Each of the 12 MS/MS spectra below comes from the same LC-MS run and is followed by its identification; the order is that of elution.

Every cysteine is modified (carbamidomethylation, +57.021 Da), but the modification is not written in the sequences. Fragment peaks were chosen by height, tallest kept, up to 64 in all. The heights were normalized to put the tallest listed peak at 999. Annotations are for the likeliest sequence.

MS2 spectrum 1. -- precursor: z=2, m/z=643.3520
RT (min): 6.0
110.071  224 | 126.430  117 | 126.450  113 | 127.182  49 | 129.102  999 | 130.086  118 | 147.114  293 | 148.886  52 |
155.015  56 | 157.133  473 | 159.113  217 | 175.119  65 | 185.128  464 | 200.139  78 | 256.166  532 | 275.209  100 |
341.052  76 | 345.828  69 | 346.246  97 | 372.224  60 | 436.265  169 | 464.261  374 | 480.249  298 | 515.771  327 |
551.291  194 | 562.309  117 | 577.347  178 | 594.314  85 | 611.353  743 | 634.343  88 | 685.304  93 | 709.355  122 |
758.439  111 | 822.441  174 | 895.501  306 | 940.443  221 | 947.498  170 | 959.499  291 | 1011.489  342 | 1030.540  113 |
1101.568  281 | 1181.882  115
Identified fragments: 147.114 [y1 +K], 275.209 [y2 +K], 346.246 [y3 +A], 562.309 [y5 +SE], 709.355 [y6 +M[Oxidation]], 822.441 [y7 +L], 959.499 [y8 +H], 480.249 [y8++], 1030.540 [y9 +A], 515.771 [y9++], 1101.568 [y10 +A], 551.291 [y10++], 185.128 [b2 +AL], 256.166 [b3 +A], 464.261 [b5 +AH], 577.347 [b6 +L], 940.443 [b9 +M[Oxidation]SE], 1011.489 [b10 +A], 129.102 [y1-H2O], 130.086 [y1-NH3], 758.439 [y7-CH4SO], 895.501 [y8-CH4SO], 947.498 [b10-CH4SO], 157.133 [a2], 436.265 [a5], 611.353 [precursor-CH4SO++], 634.343 [precursor-H2O++], 200.139 [AK internal], 110.071 [H immonium]
Peptide call: ALAAHLM[Oxidation]SEAKK
Certainty: 0.99
Other possibilities: n/a
Calculated monoisotopic mass: 1284.6860 Da
Error: +2.7 ppm
Share of listed intensity explained: 87%
Bonds covered: 9 of 11
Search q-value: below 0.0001
From protein: Uncharacterized protein (SMACR_01542, A0A8S9A5C1)
Organism: Sordaria macrospora
Residues whose order the peaks leave open: A1-L2, S8-E9

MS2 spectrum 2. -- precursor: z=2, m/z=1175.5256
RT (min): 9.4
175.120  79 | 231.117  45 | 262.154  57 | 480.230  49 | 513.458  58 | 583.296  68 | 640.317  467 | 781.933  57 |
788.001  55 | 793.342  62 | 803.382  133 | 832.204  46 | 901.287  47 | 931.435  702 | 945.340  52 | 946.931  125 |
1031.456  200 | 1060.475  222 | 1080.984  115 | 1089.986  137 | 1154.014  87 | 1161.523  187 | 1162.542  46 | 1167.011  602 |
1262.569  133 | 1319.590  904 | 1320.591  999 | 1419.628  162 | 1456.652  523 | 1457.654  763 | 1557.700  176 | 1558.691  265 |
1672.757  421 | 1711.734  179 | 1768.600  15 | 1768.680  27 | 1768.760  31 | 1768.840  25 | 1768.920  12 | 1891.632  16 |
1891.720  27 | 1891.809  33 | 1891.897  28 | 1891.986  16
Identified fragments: 175.120 [y1 +R], 262.154 [y2 +S], 583.296 [y5 +PHS], 640.317 [y6 +G], 803.382 [y7 +Y], 931.435 [y9 +GA], 1060.475 [y10 +E], 1161.523 [y11 +T], 1262.569 [y12 +T], 1319.590 [y13 +G], 1456.652 [y14 +H], 1557.700 [y15 +T], 1891.809 [y18 +GYN], 793.342 [b9], 1031.456 [b11 +TH], 1419.628 [b15], 1080.984 [y22-NH3++], 1167.011 [precursor-NH3++], 1320.591 [y13 13C], 1457.654 [y14 13C], 1558.691 [y15 13C]
Peptide call: TAGTGAGYNTHGTTEGAYGPHSSR
Certainty: 0.99
Other possibilities: n/a
Calculated monoisotopic mass: 2349.0370 Da
Error: -0.2 ppm
Share of listed intensity explained: 81%
Bonds covered: 13 of 23
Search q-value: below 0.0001
From protein: Uncharacterized protein (SMACR_08340, A0A8S8ZIX7)
Organism: Sordaria macrospora
Residues whose order the peaks leave open: T1-A6, G7-N9, G16-A17, P20-S22

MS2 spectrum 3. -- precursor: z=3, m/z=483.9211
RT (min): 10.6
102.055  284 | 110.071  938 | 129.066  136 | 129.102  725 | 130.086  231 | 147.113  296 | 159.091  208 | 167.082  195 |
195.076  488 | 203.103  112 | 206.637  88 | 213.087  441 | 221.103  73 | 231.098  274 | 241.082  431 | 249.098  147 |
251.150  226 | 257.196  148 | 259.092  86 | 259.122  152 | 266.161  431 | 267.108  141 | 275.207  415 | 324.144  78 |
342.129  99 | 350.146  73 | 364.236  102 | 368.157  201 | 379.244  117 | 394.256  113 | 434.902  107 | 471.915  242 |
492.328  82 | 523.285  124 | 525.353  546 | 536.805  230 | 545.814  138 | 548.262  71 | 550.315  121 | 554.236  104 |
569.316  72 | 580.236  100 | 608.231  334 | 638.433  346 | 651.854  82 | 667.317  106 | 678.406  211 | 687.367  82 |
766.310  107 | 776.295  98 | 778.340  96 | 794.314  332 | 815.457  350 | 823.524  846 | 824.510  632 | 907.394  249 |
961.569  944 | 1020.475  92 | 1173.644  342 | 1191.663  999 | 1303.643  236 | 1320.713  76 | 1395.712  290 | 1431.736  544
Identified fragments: 147.113 [y1 +K], 275.207 [y2 +K], 206.637 [y3++ +H], 525.353 [y4 +L], 638.433 [y5 +L], 824.510 [y6 +W], 961.569 [y7 +H], 545.814 [y8++ +E], 1191.663 [y9 +T], 1320.713 [y10 +E], 259.092 [b2 +EE], 1303.643 [b10], 129.102 [y1-H2O], 130.086 [y1-NH3], 257.196 [y2-H2O], 394.256 [y3-H2O], 536.805 [y8-H2O++], 1173.644 [y9-H2O], 651.854 [y10-H2O++], 241.082 [b2-H2O], 342.129 [b3-H2O], 608.231 [b5-H2O], 794.314 [b6-H2O], 907.394 [b7-H2O], 1020.475 [b8-H2O], 102.055 [a1], 231.098 [a2], 249.098 [EH-H2O internal], 251.150 [LH internal], 266.161 [HK internal], 267.108 [EH internal], 324.144 [HW internal], 350.146 [TEH-H2O internal], 364.236 [LLH internal], 368.157 [TEH internal], 379.244 [LHK internal], 492.328 [LLHK internal], 550.315 [HWLL internal], 554.236 [TEHW internal], 110.071 [H immonium], 159.091 [W immonium]
Peptide call: EETEHWLLHKK
Certainty: 0.99
Other possibilities: n/a
Calculated monoisotopic mass: 1448.7412 Da
Error: +0.2 ppm
Share of listed intensity explained: 70%
Bonds covered: 10 of 10
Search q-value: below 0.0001
From protein: Glycylpeptide N-tetradecanoyltransferase (SMACR_07452, A0A8S8ZCQ8)
Organism: Sordaria macrospora
Residues whose order the peaks leave open: none

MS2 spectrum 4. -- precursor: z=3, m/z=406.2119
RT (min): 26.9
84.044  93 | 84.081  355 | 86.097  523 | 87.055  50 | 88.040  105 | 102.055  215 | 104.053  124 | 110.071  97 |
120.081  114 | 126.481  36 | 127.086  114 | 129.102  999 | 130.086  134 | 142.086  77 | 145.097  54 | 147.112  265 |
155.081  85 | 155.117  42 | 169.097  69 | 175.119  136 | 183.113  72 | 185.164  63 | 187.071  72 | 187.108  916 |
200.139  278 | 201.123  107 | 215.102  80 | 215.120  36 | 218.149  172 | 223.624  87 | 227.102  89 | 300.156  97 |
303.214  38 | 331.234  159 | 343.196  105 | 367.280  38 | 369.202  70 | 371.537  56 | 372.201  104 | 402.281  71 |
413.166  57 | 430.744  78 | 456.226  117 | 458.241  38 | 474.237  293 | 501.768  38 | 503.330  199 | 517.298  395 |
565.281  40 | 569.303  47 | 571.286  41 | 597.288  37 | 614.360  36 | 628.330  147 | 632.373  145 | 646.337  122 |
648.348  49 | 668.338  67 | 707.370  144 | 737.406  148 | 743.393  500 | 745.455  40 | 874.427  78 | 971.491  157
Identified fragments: 147.112 [y1 +K], 218.149 [y2 +A], 331.234 [y3 +L], 517.298 [y5 +GE], 646.337 [y6 +E], 743.393 [y7 +P], 372.201 [y7++], 874.427 [y8 +M], 501.768 [y9++ +K], 215.102 [b2 +DV], 343.196 [b3 +K], 474.237 [b4 +M], 571.286 [b5 +P], 129.102 [y1-H2O], 130.086 [y1-NH3], 200.139 [y2-H2O], 201.123 [y2-NH3], 628.330 [y6-H2O], 456.226 [b4-H2O], 88.040 [a1], 187.108 [a2], 187.071 [EG internal], 227.102 [PE internal], 300.156 [GEL internal], 413.166 [PEGE internal], 597.288 [PEGELA internal], 84.044 [E-H2O immonium], 84.081 [K-NH3 immonium], 86.097 [L/I immonium], 102.055 [E immonium], 104.053 [M immonium]
Peptide call: DVKMPEGELAK
Certainty: 0.99
Other possibilities: n/a
Calculated monoisotopic mass: 1215.6169 Da
Error: -2.5 ppm
Share of listed intensity explained: 72%
Bonds covered: 8 of 10
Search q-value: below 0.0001
From protein: Eukaryotic translation initiation factor 5A (SMACR_01714, A0A8S9A1U8)
Organism: Sordaria macrospora
Residues whose order the peaks leave open: D1-V2, G7-E8
Probably mixed in: NLEDLETVKR (3+), giving 175.119 [y1], 303.214 [y2], 402.281 [y3], 503.330 [y4], 632.373 [y5], 745.455 [y6]

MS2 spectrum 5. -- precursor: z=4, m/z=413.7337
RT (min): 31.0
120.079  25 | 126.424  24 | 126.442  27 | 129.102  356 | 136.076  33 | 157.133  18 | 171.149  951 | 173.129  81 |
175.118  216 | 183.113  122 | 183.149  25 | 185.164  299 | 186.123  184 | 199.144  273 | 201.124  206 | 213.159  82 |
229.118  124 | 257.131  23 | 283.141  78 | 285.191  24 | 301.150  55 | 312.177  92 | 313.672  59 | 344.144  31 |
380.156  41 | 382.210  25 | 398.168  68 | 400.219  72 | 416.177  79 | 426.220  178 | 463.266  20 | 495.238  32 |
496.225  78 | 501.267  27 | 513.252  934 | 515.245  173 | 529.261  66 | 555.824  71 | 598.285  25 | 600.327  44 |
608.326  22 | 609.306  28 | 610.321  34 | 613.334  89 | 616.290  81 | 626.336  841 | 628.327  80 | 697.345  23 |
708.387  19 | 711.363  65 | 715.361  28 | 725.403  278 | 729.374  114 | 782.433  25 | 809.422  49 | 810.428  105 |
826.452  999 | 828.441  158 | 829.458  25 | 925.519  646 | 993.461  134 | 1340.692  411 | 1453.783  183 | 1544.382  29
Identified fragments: 175.118 [y1 +R], 312.177 [y2 +H], 426.220 [y3 +N], 513.252 [y4 +S], 257.131 [y4++], 626.336 [y5 +L], 313.672 [y5++], 725.403 [y6 +V], 925.519 [y8 +VT], 463.266 [y8++], 555.824 [y10++ +GK], 613.334 [y11++ +D], 1340.692 [y12 +D], 1453.783 [y13 +L], 199.144 [b2 +VV], 495.238 [y4-H2O], 496.225 [y4-NH3], 608.326 [y5-H2O], 609.306 [y5-NH3], 809.422 [y7-NH3], 171.149 [a2], 173.129 [VT-CO internal], 183.113 [VT-H2O internal], 185.164 [VL-CO internal], 186.123 [GK internal], 201.124 [VT internal], 213.159 [VL internal], 229.118 [LD internal], 285.191 [GKV internal], 301.150 [DGK internal], 344.144 [LDD internal], 400.219 [DGKV internal], 416.177 [DDGK internal]
Peptide call: VVLDDGKVTVLSNHR
Certainty: 0.99
Other possibilities: n/a
Calculated monoisotopic mass: 1650.9053 Da
Error: +0.2 ppm
Share of listed intensity explained: 70%
Bonds covered: 11 of 14
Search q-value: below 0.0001
From protein: Clp R domain-containing protein (SMACR_08097, A0A8S8ZQW4)
Organism: Sordaria macrospora
Residues whose order the peaks leave open: G6-K7, V8-T9

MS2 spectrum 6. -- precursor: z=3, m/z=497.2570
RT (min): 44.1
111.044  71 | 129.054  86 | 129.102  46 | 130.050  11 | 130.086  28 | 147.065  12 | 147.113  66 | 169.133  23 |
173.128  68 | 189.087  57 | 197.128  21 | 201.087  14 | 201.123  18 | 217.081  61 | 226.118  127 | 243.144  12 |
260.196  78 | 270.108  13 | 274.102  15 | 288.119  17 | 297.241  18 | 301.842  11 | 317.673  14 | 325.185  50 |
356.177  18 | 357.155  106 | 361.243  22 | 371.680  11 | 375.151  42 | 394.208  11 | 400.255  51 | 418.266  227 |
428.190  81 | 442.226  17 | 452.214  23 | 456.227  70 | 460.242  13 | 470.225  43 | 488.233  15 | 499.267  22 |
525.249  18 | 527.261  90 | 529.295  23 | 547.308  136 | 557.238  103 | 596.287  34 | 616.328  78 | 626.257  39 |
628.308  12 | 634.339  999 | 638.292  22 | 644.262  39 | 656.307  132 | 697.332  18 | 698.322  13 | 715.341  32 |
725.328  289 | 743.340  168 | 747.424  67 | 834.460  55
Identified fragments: 147.113 [y1 +K], 260.196 [y2 +L], 361.243 [y3 +T], 418.266 [y4 +G], 547.308 [y5 +E], 634.339 [y6 +S], 317.673 [y6++], 747.424 [y7 +I], 834.460 [y8 +S], 197.128 [b2 +VP], 325.185 [b3 +Q], 456.227 [b4 +M], 527.261 [b5 +A], 656.307 [b6 +E], 743.340 [b7 +S], 129.102 [y1-H2O], 130.086 [y1-NH3], 400.255 [y4-H2O], 201.123 [y4-NH3++], 529.295 [y5-H2O], 616.328 [y6-H2O], 638.292 [b6-H2O], 725.328 [b7-H2O], 169.133 [a2], 499.267 [a5], 628.308 [a6], 715.341 [a7], 189.087 [ES-CO internal], 201.087 [AE internal], 217.081 [ES internal], 226.118 [PQ internal], 270.108 [AES-H2O internal], 274.102 [SEG internal], 288.119 [AES internal], 375.151 [SEGT internal], 557.238 [PQMAE internal]
Peptide call: VPQMAESISEGTLK
Certainty: 0.99
Other possibilities: n/a
Calculated monoisotopic mass: 1488.7494 Da
Error: -0.2 ppm
Share of listed intensity explained: 81%
Bonds covered: 12 of 13
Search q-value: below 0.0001
From protein: dihydrolipoyllysine-residue succinyltransferase (SMACR_08326, A0A8S8ZL88)
Organism: Sordaria macrospora
Residues whose order the peaks leave open: V1-P2

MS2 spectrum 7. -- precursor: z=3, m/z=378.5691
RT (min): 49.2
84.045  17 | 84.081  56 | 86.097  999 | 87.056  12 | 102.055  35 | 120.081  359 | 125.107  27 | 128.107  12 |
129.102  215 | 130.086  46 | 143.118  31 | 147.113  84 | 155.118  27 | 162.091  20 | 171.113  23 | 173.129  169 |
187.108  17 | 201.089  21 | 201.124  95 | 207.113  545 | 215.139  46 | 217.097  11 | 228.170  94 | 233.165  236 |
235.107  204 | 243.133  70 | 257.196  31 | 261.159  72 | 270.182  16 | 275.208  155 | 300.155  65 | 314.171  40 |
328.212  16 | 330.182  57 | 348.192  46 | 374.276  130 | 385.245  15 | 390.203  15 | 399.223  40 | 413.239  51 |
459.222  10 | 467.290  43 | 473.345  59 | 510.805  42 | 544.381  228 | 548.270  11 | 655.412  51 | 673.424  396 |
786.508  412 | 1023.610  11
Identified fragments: 147.113 [y1 +K], 275.208 [y2 +K], 374.276 [y3 +V], 473.345 [y4 +V], 544.381 [y5 +A], 673.424 [y6 +E], 786.508 [y7 +L], 467.290 [y8++ +F], 510.805 [y9++ +S], 201.124 [b2 +LS], 348.192 [b3 +F], 129.102 [y1-H2O], 130.086 [y1-NH3], 257.196 [y2-H2O], 655.412 [y6-H2O], 328.212 [y6-H2O++], 385.245 [y7-NH3++], 330.182 [b3-H2O], 173.129 [a2], 143.118 [AV-CO internal], 171.113 [AV internal], 201.089 [EA internal], 207.113 [SF-CO internal], 215.139 [LE-CO internal], 217.097 [SF-H2O internal], 228.170 [VK internal], 233.165 [FL-CO internal], 235.107 [SF internal], 243.133 [LE internal], 261.159 [FL internal], 270.182 [AVV internal], 300.155 [EAV internal], 314.171 [LEA internal], 390.203 [FLE internal], 399.223 [EAVV internal], 413.239 [LEAV internal], 84.045 [E-H2O immonium], 84.081 [K-NH3 immonium], 86.097 [L/I immonium], 102.055 [E immonium], 120.081 [F immonium]
Peptide call: LSFLEAVVKK
Certainty: 0.99
Other possibilities: n/a
Calculated monoisotopic mass: 1132.6856 Da
Error: -0.1 ppm
Share of listed intensity explained: 97%
Bonds covered: 9 of 9
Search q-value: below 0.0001
From protein: PCI domain-containing protein (SMACR_03510, A0A8S8ZHX5)
Organism: Sordaria macrospora
Residues whose order the peaks leave open: none

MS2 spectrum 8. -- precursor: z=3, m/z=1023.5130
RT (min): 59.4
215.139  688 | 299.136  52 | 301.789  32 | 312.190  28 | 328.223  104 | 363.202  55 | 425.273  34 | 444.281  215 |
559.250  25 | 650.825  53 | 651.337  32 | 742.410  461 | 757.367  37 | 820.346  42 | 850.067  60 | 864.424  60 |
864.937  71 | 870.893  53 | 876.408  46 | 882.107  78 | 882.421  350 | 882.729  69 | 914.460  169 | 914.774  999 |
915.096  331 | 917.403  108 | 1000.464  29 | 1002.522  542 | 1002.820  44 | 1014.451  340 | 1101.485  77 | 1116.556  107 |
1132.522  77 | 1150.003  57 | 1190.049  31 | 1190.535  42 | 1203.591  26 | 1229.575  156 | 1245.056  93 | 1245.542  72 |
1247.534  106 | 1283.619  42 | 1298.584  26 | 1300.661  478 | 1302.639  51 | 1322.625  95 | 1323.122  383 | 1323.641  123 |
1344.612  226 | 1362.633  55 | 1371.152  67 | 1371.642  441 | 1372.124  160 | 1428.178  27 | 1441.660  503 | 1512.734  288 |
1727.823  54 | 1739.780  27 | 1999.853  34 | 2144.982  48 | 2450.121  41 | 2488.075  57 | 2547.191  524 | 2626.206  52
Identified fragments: 444.281 [y4], 742.410 [y7 +PSN], 1002.522 [y9 +PY], 1116.556 [y10 +N], 1203.591 [y11 +S], 1300.661 [y12 +P], 650.825 [y12++], 1512.734 [y14 +PD], 864.424 [y16++ +SK], 2144.982 [y20], 1190.049 [y22++ +SF], 2450.121 [y23 +A], 2547.191 [y24 +P], 1322.625 [y25++ +P], 1371.152 [y26++ +P], 215.139 [b2 +TL], 328.223 [b3 +L], 425.273 [b4 +P], 1283.619 [y12-NH3], 2626.206 [y25-H2O], 1362.633 [y26-NH3++], 1323.641 [b13-H2O], 299.136 [PSN internal], 363.202 [PPPA internal], 559.250 [PSNPY internal]
Peptide call: TLLPPPASFSNTDSKPDPSNPYPSNPSLK
Certainty: 0.99
Other possibilities: n/a
Calculated monoisotopic mass: 3067.5138 Da
Error: +1.1 ppm
Share of listed intensity explained: 43%
Bonds covered: 15 of 28
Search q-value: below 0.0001
From protein: Uncharacterized protein (SMACR_00557, A0A8S9A5M3)
Organism: Sordaria macrospora
Residues whose order the peaks leave open: T1-L2, S8-F9, S10-D13, S14-K15, P16-D17, P21-Y22, P23-N25, P26-K29

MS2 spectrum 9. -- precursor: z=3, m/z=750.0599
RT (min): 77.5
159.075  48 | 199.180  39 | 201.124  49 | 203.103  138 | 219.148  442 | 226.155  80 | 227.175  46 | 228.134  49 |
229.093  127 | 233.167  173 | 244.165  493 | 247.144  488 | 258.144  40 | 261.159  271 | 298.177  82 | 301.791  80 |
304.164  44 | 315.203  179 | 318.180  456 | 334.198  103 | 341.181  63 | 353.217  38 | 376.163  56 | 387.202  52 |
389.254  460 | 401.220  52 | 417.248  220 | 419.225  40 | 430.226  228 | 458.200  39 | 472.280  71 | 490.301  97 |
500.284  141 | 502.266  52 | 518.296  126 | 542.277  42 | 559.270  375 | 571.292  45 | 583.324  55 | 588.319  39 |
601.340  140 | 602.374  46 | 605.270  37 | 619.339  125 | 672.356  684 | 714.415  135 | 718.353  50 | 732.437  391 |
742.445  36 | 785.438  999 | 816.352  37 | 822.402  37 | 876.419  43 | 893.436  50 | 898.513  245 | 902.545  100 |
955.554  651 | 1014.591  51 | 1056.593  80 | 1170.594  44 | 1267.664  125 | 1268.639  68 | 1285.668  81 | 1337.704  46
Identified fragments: 244.165 [y2 +PK], 315.203 [y3 +A], 430.226 [y4 +D], 559.270 [y5 +E], 672.356 [y6 +L], 785.438 [y7 +L], 898.513 [y8 +I], 955.554 [y9 +G], 1056.593 [y10 +T], 247.144 [b2 +VF], 588.319 [b5 +INN], 822.402 [b7 +FS], 893.436 [b8 +A], 226.155 [y2-H2O], 298.177 [y3-NH3], 1267.664 [y13-NH3], 1337.704 [y14-H2O], 571.292 [b5-NH3], 718.353 [b6-NH3], 876.419 [b8-NH3], 219.148 [a2], 159.075 [SA internal], 199.180 [IL-CO internal], 227.175 [IL internal], 228.134 [IN internal], 229.093 [NN internal], 261.159 [FI internal], 376.163 [NNF internal]
Peptide call: VFINNFSAAGGNTGILLEDAPK
Certainty: 0.99
Other possibilities: n/a
Calculated monoisotopic mass: 2247.1535 Da
Error: +1.9 ppm
Share of listed intensity explained: 61%
Bonds covered: 13 of 21
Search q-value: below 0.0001
Residues whose order the peaks leave open: V1-F2, I3-N5, F6-S7, A9-N12, P21-K22

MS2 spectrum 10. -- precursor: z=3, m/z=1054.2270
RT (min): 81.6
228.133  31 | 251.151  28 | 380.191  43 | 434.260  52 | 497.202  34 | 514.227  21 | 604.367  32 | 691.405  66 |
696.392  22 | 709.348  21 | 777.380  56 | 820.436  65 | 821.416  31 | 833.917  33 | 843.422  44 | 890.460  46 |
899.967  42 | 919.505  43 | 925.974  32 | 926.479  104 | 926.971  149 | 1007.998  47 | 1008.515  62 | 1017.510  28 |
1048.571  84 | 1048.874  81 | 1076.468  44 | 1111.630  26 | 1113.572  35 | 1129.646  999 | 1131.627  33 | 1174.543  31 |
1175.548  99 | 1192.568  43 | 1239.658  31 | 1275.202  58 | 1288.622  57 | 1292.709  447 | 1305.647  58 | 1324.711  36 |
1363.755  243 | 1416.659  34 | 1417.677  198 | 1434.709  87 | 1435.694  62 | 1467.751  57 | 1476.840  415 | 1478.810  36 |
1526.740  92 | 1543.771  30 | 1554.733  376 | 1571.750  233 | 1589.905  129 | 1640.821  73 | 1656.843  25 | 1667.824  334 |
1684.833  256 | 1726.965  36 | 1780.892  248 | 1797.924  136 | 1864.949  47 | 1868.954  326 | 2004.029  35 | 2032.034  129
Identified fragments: 434.260 [y4], 604.367 [y6 +GI], 691.405 [y7 +S], 820.436 [y8 +E], 919.505 [y9 +V], 1129.646 [y11 +PI], 1292.709 [y12 +Y], 1363.755 [y13 +A], 1476.840 [y14 +L], 1589.905 [y15 +L], 1726.965 [y16 +H], 228.133 [b2 +QV], 514.227 [b5 +NGD], 1192.568 [b12], 1305.647 [b13 +I], 1434.709 [b14 +E], 1571.750 [b15 +H], 1684.833 [b16 +L], 1797.924 [b17 +L], 1868.954 [b18 +A], 2032.034 [b19 +Y], 1111.630 [y11-H2O], 497.202 [b5-NH3], 1076.468 [b11-NH3], 1174.543 [b12-H2O], 1175.548 [b12-NH3], 1288.622 [b13-NH3], 1416.659 [b14-H2O], 1417.677 [b14-NH3], 709.348 [b14-NH3++], 1554.733 [b15-NH3], 777.380 [b15-H2O++], 1667.824 [b16-NH3], 833.917 [b16-H2O++], 1780.892 [b17-NH3], 890.460 [b17-H2O++], 925.974 [b18-H2O++], 926.479 [b18-NH3++], 1007.998 [b19-NH3++], 1656.843 [a16], 2004.029 [a19], 251.151 [HL internal], 380.191 [IEH internal]
Peptide call: QVNGDVAHNSAVIEHLLAYPIVESGISTVK
Certainty: 0.99
Other possibilities: n/a
Calculated monoisotopic mass: 3159.6564 Da
Error: +0.9 ppm
Share of listed intensity explained: 84%
Bonds covered: 15 of 29
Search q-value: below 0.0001
From protein: CAP20 protein (SMACR_08248, A0A8S8ZSI2)
Organism: Sordaria macrospora
Residues whose order the peaks leave open: Q1-V2, N3-D5, V6-V12, P20-I21, G25-I26, S27-K30

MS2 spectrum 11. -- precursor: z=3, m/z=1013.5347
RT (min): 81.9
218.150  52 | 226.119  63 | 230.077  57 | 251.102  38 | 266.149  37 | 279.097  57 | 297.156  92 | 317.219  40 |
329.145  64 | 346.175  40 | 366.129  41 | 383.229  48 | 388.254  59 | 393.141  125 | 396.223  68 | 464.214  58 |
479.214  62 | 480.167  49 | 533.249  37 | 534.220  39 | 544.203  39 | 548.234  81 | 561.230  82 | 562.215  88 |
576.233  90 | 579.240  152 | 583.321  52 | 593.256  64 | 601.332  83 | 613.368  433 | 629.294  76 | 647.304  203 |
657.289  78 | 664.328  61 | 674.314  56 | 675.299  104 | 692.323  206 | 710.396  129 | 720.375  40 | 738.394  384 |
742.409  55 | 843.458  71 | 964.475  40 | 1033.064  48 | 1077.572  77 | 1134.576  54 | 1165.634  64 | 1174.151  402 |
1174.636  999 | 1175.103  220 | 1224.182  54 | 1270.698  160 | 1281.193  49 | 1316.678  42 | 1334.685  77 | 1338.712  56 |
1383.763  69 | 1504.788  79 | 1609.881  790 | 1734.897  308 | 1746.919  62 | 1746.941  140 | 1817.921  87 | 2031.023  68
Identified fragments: 218.150 [y2 +AK], 317.219 [y3 +V], 388.254 [y4 +A], 613.368 [y6 +PQ], 742.409 [y7 +E], 843.458 [y8 +T], 1270.698 [y13], 1609.881 [y16 +PEI], 1746.941 [y17 +H], 479.214 [b4], 593.256 [b5 +N], 692.323 [b6 +V], 1165.634 [y23-NH3++], 346.175 [b3-H2O], 576.233 [b5-NH3], 674.314 [b6-H2O], 675.299 [b6-NH3], 664.328 [a6], 297.156 [PQA internal], 329.145 [DNV internal], 366.129 [SYD internal], 383.229 [VPSV internal], 393.141 [YDN internal], 396.223 [PQAV internal], 601.332 [PSVVFA internal]
Peptide call: LSYDNVPSVVFAHPEIGSIGLTEPQAVAK
Certainty: 0.90
Other possibilities: n/a
Calculated monoisotopic mass: 3037.5761 Da
Error: +2.0 ppm
Share of listed intensity explained: 40%
Bonds covered: 12 of 28
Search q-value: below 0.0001
From protein: Glutathione reductase (SMACR_04094, A0A8S8ZM05)
Organism: Sordaria macrospora
Residues whose order the peaks leave open: L1-D4, P7-A12, P14-I16, G17-L21, P24-Q25, A28-K29

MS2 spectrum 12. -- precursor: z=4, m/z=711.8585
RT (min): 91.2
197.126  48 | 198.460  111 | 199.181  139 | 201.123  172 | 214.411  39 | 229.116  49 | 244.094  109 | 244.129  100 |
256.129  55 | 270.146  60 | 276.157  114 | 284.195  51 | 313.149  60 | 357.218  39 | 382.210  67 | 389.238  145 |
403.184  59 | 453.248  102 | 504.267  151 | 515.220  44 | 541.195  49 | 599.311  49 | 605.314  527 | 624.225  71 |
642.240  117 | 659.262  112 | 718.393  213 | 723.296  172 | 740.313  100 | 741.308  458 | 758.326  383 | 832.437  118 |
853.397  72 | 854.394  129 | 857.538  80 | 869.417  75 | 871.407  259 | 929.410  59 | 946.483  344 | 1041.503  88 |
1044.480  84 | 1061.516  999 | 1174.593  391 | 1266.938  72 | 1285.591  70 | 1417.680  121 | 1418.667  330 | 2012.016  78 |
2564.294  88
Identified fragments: 276.157 [y2 +EK], 389.238 [y3 +L], 504.267 [y4 +D], 605.314 [y5 +T], 718.393 [y6 +L], 832.437 [y7 +N], 946.483 [y8 +N], 1061.516 [y9 +D], 1174.593 [y10 +L], 1417.680 [y12 +DQ], 201.123 [b2 +VT], 659.262 [b7], 758.326 [b8 +V], 871.407 [b9 +I], 1041.503 [b11 +IG], 1044.480 [y9-NH3], 642.240 [b7-NH3], 740.313 [b8-H2O], 741.308 [b8-NH3], 853.397 [b9-H2O], 854.394 [b9-NH3], 229.116 [ID internal], 244.094 [DQ internal], 244.129 [GVS internal], 284.195 [IIG internal], 403.184 [SSID internal]
Peptide call: VTDGNDGVIIGVSSIDQLDNNLTDLEK
Certainty: 0.99
Other possibilities: n/a
Calculated monoisotopic mass: 2843.4036 Da
Error: +0.4 ppm
Share of listed intensity explained: 74%
Bonds covered: 15 of 26
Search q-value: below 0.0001
From protein: NADP-dependent oxidoreductase domain-containing protein (SMACR_09251, A0A8S8ZJJ8)
Organism: Sordaria macrospora
Residues whose order the peaks leave open: V1-T2, D3-G7, I10-G11, V12-I15, D16-Q17, E26-K27

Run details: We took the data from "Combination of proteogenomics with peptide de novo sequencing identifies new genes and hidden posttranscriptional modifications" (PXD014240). Species: Sordaria macrospora. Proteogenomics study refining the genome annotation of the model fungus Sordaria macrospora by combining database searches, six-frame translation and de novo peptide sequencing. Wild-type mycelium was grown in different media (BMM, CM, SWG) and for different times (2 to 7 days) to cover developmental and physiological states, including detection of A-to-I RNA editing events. Sample details: strain: R19027 (wild type); genotype: wild type; genome: PRJNA391581; material: mycelium; time: 7 days; medium: BMM liquid medium; method: trypsin digestion, pH 8. The protein sample was treated with trypsin for digestion.